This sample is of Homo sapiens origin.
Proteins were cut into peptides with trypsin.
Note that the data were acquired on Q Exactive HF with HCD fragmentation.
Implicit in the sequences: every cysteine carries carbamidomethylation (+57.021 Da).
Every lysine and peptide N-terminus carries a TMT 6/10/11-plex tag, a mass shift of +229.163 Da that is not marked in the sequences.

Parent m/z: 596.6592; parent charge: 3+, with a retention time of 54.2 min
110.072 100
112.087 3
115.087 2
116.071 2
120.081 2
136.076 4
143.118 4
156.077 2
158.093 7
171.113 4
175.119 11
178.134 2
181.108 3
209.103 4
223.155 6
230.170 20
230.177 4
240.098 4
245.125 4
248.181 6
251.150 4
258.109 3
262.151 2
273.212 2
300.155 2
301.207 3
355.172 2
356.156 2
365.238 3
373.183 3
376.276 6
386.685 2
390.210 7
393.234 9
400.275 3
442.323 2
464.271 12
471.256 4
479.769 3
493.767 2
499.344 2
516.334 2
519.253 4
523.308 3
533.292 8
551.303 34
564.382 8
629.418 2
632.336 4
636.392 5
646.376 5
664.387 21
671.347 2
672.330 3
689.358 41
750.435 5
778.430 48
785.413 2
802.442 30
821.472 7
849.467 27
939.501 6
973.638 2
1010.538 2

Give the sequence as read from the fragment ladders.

Precursor (3+) at m/z 596.6592: neutral mass 1786.956 Da.

y ions, from the C-terminus, starting at water plus a proton (19.018):
y1 175.119: +156.101 = R
y2 262.151: +87.032 = S
y3 390.210: +128.059 = Q
y4 519.253: +129.043 = E
y5 632.336: +113.083 = L/I
y6 689.358: +57.022 = G
y7 802.442: +113.084 = L/I
y8 939.501: +137.059 = H
y9 1010.538: +71.037 = A
Taking the last y ion from MH+ leaves 777.43 = an open gap

The b ions, taken from the N-terminus, build up from a proton (1.007):
b1 393.234: +392.227 = Y with the terminal +229.16
b2 464.271: +71.037 = A
b3 551.303: +87.032 = S
b4 664.387: +113.084 = L/I
b5 778.430: +114.043 = N
b6 849.467: +71.037 = A

YASINAHLGIEQSR, calculated mass 1786.953 Da, is the peptide that was matched. Caveat: nothing in these steps tells L from I.

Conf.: 99%
Matched peaks: y1 (175.119); y2 (262.151); y3 (390.210); y4 (519.253); y5 (632.336); y6 (689.358); y7 (802.442); y8 (939.501); y9 (1010.538); b1 (393.234); b2 (464.271); b3 (551.303); b4 (664.387); b5 (778.430); b6 (849.467); b7^2 (493.767); y1-17 (158.093); y2-17 (245.125); y3-17 (373.183); y6-18 (671.347); y6-17 (672.330); y7-17 (785.413); b3-18 (533.292); b4-18 (646.376); a1 (365.238); a3 (523.308); a4 (636.392); a5 (750.435); a6 (821.472); internal-LG-28 (143.118); internal-LG (171.113); internal-AH-28 (181.108); internal-AH (209.103); internal-HL-28 (223.155); internal-EQ-18 (240.098); internal-HL (251.150); internal-EQ (258.109); internal-GIE (300.155); imm(H) (110.072); imm(R-17) (112.087); imm(Y) (136.076); tag ion (230.170)